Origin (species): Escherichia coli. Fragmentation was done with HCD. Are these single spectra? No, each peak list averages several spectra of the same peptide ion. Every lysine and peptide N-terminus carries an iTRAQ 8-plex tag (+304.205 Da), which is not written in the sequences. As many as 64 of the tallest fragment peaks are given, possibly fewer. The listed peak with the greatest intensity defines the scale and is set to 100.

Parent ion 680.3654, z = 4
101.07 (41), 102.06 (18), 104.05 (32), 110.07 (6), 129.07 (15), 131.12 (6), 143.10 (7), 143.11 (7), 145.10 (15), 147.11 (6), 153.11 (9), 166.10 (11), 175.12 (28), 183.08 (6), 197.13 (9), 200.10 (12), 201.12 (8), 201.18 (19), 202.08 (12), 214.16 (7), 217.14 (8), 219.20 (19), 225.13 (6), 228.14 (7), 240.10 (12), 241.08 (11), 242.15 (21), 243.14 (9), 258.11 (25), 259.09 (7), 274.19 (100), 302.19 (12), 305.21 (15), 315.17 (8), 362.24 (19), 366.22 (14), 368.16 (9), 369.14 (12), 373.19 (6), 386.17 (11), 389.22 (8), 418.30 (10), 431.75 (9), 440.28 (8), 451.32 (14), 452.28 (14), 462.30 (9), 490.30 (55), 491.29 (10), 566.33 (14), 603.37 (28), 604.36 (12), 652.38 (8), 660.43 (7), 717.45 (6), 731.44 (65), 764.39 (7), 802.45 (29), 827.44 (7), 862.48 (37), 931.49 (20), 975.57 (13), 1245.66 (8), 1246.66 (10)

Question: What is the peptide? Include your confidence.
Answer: GQLQMIQEQISNLEAQITDVR (98%)

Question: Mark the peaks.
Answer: 274.19 -> y2+ | 731.44 -> b4+ | 490.30 -> b2+ | 101.07 -> imm. Q | 862.48 -> b5+ | 104.05 -> imm. M | 802.45 -> y7+ | 175.12 -> y1+ | 258.11 -> internal QE | 242.15 -> internal QL | 931.49 -> y8+ | 362.24 -> b1+ | 102.06 -> imm. E | 305.21 -> tag ion | 975.57 -> b6+ | 200.10 -> internal AQ | 240.10 -> internal QE-H2O | 202.08 -> internal SN | 386.17 -> internal QEQ | 1246.66 -> y11+ M+1 | 368.16 -> internal QEQ-H2O | 462.30 -> a2+ | 243.14 -> internal LE | 1245.66 -> y11+ | 201.12 -> internal IS | 389.22 -> y3+ | 315.17 -> internal ISN | 214.16 -> internal QL-CO | 228.14 -> internal NL | 373.19 -> internal LQM | 225.13 -> internal LE-H2O

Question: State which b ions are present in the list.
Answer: b1, b2, b4, b5 and b6.

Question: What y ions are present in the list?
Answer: y1, y2, y3, y7, y8 and y11.

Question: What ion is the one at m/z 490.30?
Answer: The peak at m/z 490.30 comes from b2+, that is, the first 2 residues (GQ), charge 1+.